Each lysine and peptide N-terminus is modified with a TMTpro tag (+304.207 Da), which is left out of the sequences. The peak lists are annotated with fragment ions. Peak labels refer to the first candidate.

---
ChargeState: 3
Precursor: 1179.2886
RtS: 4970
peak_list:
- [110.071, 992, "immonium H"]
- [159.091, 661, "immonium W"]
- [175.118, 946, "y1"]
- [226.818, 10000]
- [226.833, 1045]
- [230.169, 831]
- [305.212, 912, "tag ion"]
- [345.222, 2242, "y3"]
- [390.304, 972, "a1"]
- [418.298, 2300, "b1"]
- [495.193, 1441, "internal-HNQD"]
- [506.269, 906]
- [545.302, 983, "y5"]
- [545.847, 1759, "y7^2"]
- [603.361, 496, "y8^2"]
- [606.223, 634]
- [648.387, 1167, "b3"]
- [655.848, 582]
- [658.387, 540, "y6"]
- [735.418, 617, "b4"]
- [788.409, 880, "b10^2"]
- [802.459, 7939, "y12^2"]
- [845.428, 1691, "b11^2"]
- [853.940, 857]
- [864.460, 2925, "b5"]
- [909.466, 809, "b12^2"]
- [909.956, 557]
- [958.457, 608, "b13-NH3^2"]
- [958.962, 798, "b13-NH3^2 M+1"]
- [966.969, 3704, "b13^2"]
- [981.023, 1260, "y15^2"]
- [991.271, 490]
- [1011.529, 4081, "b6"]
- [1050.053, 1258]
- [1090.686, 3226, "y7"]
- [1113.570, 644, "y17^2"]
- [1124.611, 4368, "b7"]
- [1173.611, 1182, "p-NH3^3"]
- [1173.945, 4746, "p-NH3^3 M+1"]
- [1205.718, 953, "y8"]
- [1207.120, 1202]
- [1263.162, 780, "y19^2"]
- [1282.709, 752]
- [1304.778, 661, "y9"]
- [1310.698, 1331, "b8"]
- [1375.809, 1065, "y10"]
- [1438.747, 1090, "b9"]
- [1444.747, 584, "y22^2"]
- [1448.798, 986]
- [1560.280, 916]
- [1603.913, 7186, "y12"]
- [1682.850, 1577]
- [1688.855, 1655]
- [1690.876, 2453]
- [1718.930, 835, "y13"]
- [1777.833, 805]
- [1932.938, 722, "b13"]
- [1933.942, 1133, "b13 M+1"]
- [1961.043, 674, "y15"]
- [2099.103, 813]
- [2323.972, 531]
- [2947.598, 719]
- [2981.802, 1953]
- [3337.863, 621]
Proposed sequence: ITESEFLWQHNQDPMAVDKLAEGIR
How sure: secure
Alternatives: none close
Chemical formula: C145[13C]14H249N37[15N]4O47S
Matched intensity: 69%
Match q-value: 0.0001
Neutral mass: 3534.844 Da
Residues the ladder does not order: T2-E3, P14-M15, A21-E22, G23-I24

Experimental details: Proteins were digested with trypsin. The mass spectrometer was Orbitrap Fusion Lumos.